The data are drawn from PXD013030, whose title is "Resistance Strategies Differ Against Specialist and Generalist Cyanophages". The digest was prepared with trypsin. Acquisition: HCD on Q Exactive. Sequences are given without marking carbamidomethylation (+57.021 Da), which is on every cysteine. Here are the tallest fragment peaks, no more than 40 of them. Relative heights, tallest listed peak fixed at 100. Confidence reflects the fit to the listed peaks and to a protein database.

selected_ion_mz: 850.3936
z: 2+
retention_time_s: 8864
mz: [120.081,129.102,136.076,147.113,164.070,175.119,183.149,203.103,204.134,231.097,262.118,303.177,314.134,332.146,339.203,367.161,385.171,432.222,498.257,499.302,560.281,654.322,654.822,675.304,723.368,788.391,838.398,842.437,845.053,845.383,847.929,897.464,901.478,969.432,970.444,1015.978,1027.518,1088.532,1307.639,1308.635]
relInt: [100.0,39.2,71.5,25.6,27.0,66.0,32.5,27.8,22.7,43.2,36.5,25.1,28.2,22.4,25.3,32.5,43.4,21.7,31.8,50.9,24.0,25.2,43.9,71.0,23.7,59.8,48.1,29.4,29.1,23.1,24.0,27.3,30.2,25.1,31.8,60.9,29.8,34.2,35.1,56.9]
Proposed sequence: [Gln->pyro-Glu]-QEISDDQLLDQEQR
Match confidence: 99%
Mods: cyclisation to pyroglutamate on the N-terminus
Formula: C69H110N20O30
Monoisotopic mass: 1698.7697 Da
Intensity explained: 20%
Bonds covered: 7 of 13
Measured neutral mass: 1698.773 Da
Order not shown by the fragments: Q1-Q7
Annotation: 175.119 y1 | 303.177 y2 | 432.222 y3 | 560.281 y4 | 675.304 y5 | 788.391 y6 | 901.478 y7